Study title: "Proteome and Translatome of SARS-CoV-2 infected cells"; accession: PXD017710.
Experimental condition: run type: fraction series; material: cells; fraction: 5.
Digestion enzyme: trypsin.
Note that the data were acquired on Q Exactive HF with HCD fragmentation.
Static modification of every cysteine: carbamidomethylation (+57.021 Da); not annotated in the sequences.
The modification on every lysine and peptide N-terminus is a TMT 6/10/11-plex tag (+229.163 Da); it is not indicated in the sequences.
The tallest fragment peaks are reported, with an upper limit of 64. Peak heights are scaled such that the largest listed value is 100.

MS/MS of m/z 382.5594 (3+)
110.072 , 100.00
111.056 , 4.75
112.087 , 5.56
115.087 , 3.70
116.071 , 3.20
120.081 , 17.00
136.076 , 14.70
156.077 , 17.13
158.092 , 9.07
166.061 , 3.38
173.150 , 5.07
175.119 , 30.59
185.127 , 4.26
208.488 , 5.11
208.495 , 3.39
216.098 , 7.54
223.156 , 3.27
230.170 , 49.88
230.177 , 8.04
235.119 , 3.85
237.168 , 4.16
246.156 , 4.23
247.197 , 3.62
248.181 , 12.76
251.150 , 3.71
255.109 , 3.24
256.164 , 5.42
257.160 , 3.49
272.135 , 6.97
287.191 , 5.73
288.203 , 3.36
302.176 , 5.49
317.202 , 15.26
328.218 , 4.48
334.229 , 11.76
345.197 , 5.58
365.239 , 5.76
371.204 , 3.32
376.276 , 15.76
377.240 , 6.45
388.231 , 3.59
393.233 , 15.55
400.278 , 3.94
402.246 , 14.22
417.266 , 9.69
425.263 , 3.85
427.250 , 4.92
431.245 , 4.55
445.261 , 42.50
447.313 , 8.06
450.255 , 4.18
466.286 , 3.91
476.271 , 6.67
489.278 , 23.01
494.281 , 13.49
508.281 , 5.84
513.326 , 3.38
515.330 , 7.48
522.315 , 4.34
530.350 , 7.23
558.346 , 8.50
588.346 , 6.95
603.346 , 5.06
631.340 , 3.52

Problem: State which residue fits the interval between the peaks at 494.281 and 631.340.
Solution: The interval measures 137.059 and matches histidine (H), residue mass 137.059.

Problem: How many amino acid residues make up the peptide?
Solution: Number of residues: 7.

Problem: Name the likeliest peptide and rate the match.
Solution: YTHILNR (0.90)

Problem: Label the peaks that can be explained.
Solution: 110.07 immonium H, 230.17 intact tag, 175.12 y1, 393.23 b1, 136.08 immonium Y, 402.25 y3, 494.28 b2, 158.09 y1-NH3, 515.33 y4, 272.14 y2-NH3, 476.27 b2-H2O, 365.24 a1, 112.09 immonium R-NH3, 603.35 a3, 466.29 a2, 631.34 b3

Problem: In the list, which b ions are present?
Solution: b1, b2 and b3.

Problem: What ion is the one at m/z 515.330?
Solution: m/z 515.330 corresponds to y4, i.e. the last 4 residues (ILNR), charge 1+.